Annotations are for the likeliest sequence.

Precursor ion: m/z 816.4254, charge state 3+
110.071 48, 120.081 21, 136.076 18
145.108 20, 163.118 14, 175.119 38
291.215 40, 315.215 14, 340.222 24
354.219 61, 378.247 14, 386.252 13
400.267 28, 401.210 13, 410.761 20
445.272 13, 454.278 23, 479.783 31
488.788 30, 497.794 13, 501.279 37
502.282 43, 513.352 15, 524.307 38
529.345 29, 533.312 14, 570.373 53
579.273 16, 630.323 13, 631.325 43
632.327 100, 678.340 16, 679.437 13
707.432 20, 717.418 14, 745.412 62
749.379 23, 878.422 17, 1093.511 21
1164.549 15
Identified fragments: {"175.12": "y1 +R", "579.27": "y5", "678.34": "y6 +V", "749.38": "y7 +A", "878.42": "y8 +E", "1093.51": "y10 +SQ", "1164.55": "y11 +A", "400.27": "b3 +[iTRAQ4plex]-ALA", "513.35": "b4 +L", "570.37": "b5 +G", "707.43": "b6 +H", "354.22": "b6^2+", "410.76": "b7^2+ +L", "454.28": "b8^2+ +S", "497.79": "b9^2+ +S", "533.31": "b10^2+ +A", "445.27": "b8-18^2+", "488.79": "b9-18^2+", "524.31": "b10-18^2+", "679.44": "a6", "110.07": "Imm-H", "120.08": "Imm-F", "145.11": "cleaved tag"}
Putative peptide: [iTRAQ4plex]-ALALGHLSSAFAASQEAVTSSER
Estimated probability: 0.99
PTMs: an iTRAQ 4-plex tag on the N-terminus | Formula: C102[13C]3H171N30[15N]O36 | Monoisotopic mass: 2446.2574 Da | Matched intensity: 53% | Bonds covered: 15 of 22 | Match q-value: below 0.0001 | Protein: GPI-anchor transamidase component PIGS (Pigs, Q6PD26) | Protein positions: 478-500

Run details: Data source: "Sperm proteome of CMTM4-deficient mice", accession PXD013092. Organism(s): Mus musculus. The digest was prepared with trypsin. Data acquired on Q Exactive.